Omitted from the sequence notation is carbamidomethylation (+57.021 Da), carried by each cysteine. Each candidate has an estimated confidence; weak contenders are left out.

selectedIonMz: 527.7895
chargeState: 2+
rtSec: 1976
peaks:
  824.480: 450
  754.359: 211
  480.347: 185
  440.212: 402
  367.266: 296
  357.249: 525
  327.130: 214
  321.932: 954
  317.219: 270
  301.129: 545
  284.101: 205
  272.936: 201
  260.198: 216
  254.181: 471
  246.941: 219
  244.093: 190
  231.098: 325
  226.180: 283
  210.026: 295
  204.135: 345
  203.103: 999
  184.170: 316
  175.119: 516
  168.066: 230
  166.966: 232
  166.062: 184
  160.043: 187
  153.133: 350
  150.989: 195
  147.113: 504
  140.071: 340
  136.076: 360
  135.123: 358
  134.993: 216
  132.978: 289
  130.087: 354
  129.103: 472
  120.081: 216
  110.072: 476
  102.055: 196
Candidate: TEDQTLITK(+6)
Chance of being right: 99%
Also possible: n/a
Formula: C38[13C]6H77N11O18
Calculated monoisotopic mass: 1053.5649 Da
Error: -0.5 ppm
Explained intensity: 26%
Bond coverage: 5 of 8
Protein match: Cleavage stimulation factor subunit 3 (Cstf3, Q99LI7)
Position in protein: 266-274
Measured neutral mass: 1053.564 Da
Order not shown by the fragments: T1-E2, D3-T5
What each peak is:
102.06: immonium E
135.12: y1-H2O
153.13: y1
203.10: a2
231.10: b2
254.18: y2
367.27: y3
480.35: y4
824.48: y7

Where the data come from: The sample was obtained from Mus musculus. Experimental condition: material: embryonic stem cells; silac mix: Tet1 FLAG IP (light) vs empty vector IP (heavy). Peptides were generated by digestion with trypsin. Instrument used: LTQ Orbitrap Velos. Fragmentation used: HCD.